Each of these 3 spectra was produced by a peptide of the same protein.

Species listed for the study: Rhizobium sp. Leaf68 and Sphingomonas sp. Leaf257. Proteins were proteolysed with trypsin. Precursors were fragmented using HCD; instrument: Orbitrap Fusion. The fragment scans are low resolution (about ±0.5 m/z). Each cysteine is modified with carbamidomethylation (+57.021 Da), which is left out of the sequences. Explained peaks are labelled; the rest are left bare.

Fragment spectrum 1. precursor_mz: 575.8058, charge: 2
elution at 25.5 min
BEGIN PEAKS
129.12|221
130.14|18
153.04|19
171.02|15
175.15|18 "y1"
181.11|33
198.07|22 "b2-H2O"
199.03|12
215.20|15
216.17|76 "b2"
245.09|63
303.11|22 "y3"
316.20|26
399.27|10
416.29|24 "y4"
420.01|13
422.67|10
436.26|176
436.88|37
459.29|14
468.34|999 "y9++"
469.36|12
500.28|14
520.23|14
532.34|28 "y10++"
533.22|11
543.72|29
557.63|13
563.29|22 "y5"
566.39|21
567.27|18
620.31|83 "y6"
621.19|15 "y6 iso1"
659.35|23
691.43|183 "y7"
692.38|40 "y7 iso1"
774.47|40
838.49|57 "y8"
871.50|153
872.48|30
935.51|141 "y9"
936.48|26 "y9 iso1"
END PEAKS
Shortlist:
  SKPM(+15.99)AGFIAGR [secure]

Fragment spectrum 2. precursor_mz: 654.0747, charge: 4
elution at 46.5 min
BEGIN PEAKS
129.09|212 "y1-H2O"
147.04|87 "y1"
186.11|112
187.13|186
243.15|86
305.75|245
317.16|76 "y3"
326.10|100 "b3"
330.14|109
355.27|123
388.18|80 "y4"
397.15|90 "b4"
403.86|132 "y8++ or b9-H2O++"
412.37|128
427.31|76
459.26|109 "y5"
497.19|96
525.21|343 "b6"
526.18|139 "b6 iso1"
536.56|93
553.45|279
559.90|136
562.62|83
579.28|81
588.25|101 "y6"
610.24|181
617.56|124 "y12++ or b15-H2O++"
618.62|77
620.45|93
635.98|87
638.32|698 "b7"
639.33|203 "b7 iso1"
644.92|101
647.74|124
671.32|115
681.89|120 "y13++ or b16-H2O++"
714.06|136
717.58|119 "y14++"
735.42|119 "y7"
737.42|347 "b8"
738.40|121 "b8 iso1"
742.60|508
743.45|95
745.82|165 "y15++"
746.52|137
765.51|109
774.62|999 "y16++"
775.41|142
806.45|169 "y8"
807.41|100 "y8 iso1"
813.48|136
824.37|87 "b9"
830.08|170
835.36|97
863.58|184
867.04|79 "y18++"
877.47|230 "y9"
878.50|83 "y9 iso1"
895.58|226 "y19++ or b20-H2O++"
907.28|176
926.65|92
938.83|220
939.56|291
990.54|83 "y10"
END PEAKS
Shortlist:
  MGHAGAIVSGGQGGAEDKIAAM(+15.99)EAAGIK [secure]

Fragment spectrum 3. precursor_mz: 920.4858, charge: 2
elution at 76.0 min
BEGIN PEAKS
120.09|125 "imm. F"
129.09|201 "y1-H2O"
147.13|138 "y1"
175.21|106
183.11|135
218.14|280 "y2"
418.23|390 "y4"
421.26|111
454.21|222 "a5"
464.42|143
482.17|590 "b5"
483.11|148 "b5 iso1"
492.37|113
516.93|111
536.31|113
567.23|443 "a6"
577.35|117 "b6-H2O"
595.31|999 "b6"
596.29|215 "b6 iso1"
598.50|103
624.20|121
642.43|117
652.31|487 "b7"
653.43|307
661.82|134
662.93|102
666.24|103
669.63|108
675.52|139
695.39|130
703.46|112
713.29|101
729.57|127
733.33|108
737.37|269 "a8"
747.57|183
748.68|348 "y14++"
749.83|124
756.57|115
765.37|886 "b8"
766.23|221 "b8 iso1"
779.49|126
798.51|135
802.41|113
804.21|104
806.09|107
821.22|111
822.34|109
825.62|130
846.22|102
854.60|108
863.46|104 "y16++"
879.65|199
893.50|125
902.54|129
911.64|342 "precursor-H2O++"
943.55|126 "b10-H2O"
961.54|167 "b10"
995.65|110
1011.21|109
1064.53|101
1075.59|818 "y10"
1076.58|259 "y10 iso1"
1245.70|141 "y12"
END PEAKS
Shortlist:
  GGTEHIGLPVFNTVAEAK [secure]

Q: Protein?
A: Succinate--CoA ligase subunit alpha (sucD, A0ABU5LLZ6, Sphingomonas sanguinis).

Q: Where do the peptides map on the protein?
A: GGTEHIGLPVFNTVAEAK (44-61), SKPMAGFIAGR (231-241), MGHAGAIVSGGQGGAEDKIAAMEAAGIK (249-276).

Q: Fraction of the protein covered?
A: They account for 57 of the protein's 294 residues (19%).